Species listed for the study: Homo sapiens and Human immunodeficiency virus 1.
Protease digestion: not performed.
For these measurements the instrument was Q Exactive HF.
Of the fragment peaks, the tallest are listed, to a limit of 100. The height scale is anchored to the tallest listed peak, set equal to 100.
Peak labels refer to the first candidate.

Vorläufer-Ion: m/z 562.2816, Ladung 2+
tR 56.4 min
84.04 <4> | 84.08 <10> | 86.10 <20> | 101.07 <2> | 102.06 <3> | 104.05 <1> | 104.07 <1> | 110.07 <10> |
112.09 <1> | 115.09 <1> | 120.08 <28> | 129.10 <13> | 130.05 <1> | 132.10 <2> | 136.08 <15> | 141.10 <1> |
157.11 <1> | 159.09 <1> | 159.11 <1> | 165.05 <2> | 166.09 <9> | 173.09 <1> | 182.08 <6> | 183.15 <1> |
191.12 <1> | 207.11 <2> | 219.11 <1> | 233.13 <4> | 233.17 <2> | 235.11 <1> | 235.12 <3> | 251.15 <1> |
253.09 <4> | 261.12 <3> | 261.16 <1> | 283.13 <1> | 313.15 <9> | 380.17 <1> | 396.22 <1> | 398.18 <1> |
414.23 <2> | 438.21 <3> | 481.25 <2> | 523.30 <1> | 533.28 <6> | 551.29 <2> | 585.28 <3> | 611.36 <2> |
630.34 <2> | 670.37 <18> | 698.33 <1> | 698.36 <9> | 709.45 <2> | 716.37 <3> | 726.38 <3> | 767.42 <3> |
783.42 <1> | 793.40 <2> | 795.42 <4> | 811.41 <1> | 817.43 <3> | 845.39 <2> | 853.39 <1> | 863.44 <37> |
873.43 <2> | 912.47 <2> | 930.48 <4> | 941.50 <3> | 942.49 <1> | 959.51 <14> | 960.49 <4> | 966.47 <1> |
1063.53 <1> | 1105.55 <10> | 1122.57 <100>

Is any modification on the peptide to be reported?
No modification to report.

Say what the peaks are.
166.09 y1 +F
313.15 y2 +F
611.36 y5 +GKI
726.38 y6 +D
863.44 y7 +H
960.49 y8 +P
261.12 b2 +YP
398.18 b3 +H
698.33 b6 +DGK
811.41 b7 +I
942.49 y8-H2O
380.17 b3-H2O
793.40 b7-H2O
233.13 a2
783.42 a7
414.23 int(DGKI)
438.21 int(HDGK)
84.08 Imm-K-NH3
86.10 Imm-L/I
110.07 Imm-H
120.08 Imm-F
136.08 Imm-Y

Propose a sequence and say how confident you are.
YPHDGKIFF
Chance of being right: 99%

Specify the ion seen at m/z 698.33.
m/z 698.33, ion b6, the first 6 residues (YPHDGK), charge 1+.

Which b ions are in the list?
b2, b3, b6 and b7.

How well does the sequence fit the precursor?
Taking 562.2822 as the calculated m/z, the error equals -1.1 ppm.

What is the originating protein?
PR domain zinc finger protein 4 (PRDM4, Q9UKN5, Homo sapiens), residues 504 to 512.